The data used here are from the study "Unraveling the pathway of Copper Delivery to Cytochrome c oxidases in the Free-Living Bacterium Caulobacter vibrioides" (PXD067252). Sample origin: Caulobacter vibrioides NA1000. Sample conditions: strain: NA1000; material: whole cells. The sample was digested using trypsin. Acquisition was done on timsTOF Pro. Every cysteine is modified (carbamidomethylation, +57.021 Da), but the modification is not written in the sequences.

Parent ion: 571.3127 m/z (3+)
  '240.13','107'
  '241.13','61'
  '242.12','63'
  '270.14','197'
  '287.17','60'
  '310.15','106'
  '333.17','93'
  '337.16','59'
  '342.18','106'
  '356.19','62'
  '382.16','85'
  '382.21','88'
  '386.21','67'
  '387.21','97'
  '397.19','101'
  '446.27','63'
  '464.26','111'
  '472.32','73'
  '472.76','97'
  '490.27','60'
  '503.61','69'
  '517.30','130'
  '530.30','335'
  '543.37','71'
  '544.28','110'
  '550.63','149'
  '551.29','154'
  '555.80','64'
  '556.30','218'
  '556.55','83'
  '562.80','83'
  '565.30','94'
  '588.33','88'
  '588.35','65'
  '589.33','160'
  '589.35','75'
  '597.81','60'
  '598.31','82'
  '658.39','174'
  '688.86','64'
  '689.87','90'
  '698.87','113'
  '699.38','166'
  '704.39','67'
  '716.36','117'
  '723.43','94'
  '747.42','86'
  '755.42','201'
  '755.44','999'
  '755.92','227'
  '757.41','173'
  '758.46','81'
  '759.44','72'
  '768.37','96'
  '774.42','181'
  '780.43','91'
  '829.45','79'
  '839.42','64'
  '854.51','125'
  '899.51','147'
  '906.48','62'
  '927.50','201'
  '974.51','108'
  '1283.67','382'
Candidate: TTLIATHSEAVAALADK - 99%
Chemical formula: C74H126N20O26 | Calculated monoisotopic mass: 1710.9152 Da | Matched intensity: 32% | From protein: ABC transporter, ATP-binding protein cydD (cydD, A0A0H3C5L2) | Protein positions: 526-542 | Observed mass: 1710.916 Da | Residues the ladder does not order: A5-T6, S8-E9, A10-V11, A15-K17
Assignments: 333.17 y3, 446.27 y4, 517.30 y5, 588.33 y6, 758.46 y8, 974.51 y10, 556.30 y11^2, 1283.67 y13, 698.87 y14^2, 755.42 y15^2, 562.80 b11^2, 598.31 b12^2, 597.81 y12-18^2, 689.87 y14-18^2, 774.42 b16-18^2, 565.30 precursor-18^3, 397.19 int(ATHS), 699.38 y14^2 13C, 755.92 y15^2 13C
Apparently also in the isolation window: AGSAVPDAILAR, 2+, precursor 570.82. Ions: 386.21 b5, 658.39 y6, 755.44 y7, 854.51 y8